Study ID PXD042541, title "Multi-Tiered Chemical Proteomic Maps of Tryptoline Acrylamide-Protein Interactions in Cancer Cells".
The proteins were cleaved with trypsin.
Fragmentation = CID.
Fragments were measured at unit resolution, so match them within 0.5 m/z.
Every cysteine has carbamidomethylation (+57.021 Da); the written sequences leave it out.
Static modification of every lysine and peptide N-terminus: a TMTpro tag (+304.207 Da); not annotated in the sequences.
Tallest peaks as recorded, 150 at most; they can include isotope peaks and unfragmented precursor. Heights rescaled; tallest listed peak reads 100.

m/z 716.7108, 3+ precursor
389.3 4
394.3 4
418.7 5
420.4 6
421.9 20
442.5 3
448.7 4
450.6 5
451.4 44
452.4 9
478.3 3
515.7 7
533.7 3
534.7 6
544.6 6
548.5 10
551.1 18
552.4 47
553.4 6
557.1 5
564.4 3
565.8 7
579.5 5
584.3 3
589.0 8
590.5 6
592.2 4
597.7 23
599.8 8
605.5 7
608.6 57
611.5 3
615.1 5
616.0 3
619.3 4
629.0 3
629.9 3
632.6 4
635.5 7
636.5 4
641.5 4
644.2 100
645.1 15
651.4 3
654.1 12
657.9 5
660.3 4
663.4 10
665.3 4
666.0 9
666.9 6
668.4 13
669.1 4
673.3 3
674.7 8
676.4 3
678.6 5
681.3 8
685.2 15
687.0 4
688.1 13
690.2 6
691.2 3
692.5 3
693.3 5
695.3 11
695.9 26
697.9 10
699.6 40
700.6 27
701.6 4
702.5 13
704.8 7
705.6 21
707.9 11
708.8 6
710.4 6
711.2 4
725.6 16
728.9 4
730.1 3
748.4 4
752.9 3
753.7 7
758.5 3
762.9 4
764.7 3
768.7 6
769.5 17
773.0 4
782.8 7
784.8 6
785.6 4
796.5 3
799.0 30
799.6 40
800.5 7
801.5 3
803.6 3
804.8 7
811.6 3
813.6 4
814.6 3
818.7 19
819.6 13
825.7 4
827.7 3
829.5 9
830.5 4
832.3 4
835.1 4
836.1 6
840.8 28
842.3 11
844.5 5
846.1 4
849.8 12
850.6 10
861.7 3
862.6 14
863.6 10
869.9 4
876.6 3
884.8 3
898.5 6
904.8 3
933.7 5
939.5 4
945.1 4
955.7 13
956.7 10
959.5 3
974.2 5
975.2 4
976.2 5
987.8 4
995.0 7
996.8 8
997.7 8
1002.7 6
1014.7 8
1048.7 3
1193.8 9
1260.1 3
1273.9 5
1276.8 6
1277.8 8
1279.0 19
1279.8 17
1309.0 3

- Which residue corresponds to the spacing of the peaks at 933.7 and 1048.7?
  The gap amounts to 115.0; the matching residue is aspartate (D) at residue mass 115.0.

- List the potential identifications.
  - HFNDPNADAYFTK, 0.99

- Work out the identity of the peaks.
    451.4 y(1)
  452.4 y(1) iso1
  551.1 b(7) 2+
  552.4 y(2)
  553.4 y(2) iso1
  608.6 b(8) 2+
  644.2 b(9) 2+
  666.0 y(9) 2+
  699.6 y(3)
  725.6 b(10) 2+
  799.0 b(11) 2+
  818.7 b(4)
  819.6 b(4) iso1
  849.8 b(12) 2+
  862.6 y(4)
  933.7 y(5)
  1048.7 y(6)